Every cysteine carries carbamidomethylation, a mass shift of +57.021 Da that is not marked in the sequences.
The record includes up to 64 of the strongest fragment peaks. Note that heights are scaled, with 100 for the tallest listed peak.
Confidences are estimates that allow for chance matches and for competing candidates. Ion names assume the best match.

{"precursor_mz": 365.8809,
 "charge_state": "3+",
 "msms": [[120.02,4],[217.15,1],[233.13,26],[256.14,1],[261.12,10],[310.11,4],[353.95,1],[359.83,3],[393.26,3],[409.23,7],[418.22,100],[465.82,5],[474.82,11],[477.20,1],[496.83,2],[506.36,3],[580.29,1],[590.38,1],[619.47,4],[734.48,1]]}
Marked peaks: a2 (233.13) | b2 (261.12) | y5++ (310.11) | y3 (393.26) | y7-H2O++ (409.23) | y7++ (418.22) | y8-H2O++ (465.82) | y8++ (474.82) | b4 (477.20) | y4 (506.36) | b5 (590.38) | y5 (619.47) | y6 (734.48)
Sequences that fit:
1) FITDLIHTK[Label:13C(6)15N(2)], high, 99%
PTMs: a heavy SILAC label on K9
Elemental formula: C45[13C]6H82N10[15N]2O14
Calculated mass: 1094.6215 Da
Error: -0.6 ppm
Matched intensity: 93%
Cleavages seen: 6 of 8
Protein: 2-dehydropantoate 2-reductase (apbA, A0A0H3KAD7)
Protein's organism: Staphylococcus aureus
Precursor neutral mass: 1094.621 Da
Residues the ladder does not order: H7-K9

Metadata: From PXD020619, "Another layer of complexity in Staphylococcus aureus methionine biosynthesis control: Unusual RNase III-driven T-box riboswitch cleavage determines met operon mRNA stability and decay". Origin (species): Staphylococcus aureus subsp. aureus str. Newman. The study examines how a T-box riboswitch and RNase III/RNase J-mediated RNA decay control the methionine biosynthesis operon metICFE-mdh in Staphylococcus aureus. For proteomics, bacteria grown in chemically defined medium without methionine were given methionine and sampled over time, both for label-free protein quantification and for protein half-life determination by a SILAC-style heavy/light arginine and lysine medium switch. Sample conditions: strain: Newman; material: cells; medium: chemically defined medium without methionine; treatment: methionine addition after methionine deprivation; dose: 10 mM methionine. Digestion enzyme: trypsin. Fragment m/z values are accurate only to about 0.5.